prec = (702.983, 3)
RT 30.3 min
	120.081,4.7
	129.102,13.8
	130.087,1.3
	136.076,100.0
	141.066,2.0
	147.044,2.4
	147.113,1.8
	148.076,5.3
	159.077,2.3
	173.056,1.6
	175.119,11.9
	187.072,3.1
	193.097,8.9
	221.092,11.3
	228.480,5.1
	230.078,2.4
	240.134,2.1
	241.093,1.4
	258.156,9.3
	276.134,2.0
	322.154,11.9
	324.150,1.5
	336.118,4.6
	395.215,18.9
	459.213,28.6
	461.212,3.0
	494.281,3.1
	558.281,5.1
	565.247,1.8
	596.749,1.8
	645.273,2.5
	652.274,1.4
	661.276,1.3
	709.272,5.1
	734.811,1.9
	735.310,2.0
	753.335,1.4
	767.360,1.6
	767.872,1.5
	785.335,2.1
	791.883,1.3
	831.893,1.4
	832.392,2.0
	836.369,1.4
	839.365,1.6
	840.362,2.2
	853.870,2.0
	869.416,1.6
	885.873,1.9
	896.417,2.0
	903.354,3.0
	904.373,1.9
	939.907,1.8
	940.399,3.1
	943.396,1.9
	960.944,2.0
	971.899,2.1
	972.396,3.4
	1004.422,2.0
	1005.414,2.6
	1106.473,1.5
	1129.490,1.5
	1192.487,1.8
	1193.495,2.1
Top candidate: GEEEEADLERKEAEESEK
Est. probability: 90%
Modifications: none
Molecular formula: C84H135N23O40
Calculated monoisotopic mass: 2105.9237 Da
Cleavages seen: 5 of 17
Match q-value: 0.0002
Organism: Homo sapiens
Precursor neutral mass: 2105.927 Da
Fragment annotation:
129.102,y1-H2O
130.087,y1-NH3
147.113,y1
159.077,a2
187.072,b2
735.310,b13-NH3++
767.360,y13++
831.893,y14++
832.392,y14++ isotope
896.417,y15++
960.944,y16++
971.899,b17-H2O++
972.396,b17-NH3++

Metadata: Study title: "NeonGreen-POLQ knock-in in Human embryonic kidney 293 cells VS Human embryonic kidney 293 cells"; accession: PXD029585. Material from Homo sapiens was analysed. Sample details: strain: HEK-293T; material: nuclear extract; extract: mNeonGreen-Trap immunoprecipitation. Peptides were produced with trypsin as the protease. Instrument: Orbitrap Exploris 480; fragmentation: HCD.